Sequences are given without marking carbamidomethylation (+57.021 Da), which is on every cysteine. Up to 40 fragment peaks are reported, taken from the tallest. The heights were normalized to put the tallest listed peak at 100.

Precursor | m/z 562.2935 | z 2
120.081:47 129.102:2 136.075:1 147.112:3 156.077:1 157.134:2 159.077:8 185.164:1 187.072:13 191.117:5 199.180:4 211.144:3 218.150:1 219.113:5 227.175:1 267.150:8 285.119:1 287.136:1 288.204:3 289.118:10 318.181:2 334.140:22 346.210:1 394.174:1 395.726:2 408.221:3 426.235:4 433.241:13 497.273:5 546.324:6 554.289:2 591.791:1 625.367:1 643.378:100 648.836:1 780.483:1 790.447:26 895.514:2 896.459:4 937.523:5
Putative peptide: DAFFPLSQAK
Probability: 0.99
Calculated monoisotopic mass: 1122.5710 Da; Intensity explained: 84%; Cleavages seen: 8 of 9; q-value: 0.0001; Observed mass: 1122.572 Da
Annotated peaks:
y1 147.112
y2 218.150
y3 346.210
y4 433.241
y5 546.324
y6 643.378
y7 790.447
y7(2+) 395.726
y8 937.523
b2 187.072
b3 334.140
y1-H2O 129.102
y6-H2O 625.367
a2 159.077
AF-CO internal 191.117
PL internal 211.144
AF internal 219.113
SQA internal 287.136
PLSQ internal 426.235
PLSQA internal 497.273
immonium F 120.081

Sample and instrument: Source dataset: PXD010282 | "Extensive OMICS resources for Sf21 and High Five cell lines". The study's record names Spodoptera frugiperda and Trichoplusia ni. Conditions of this sample: strain: High Five; material: cells; extract: tryptic peptides, high pH reversed-phase prefractionated; method: MaxQuant Andromeda peak list, HCD FTMS. Proteins were proteolysed with trypsin. Processing: isotope clusters collapsed and converted to charge 1; other peaks left as measured.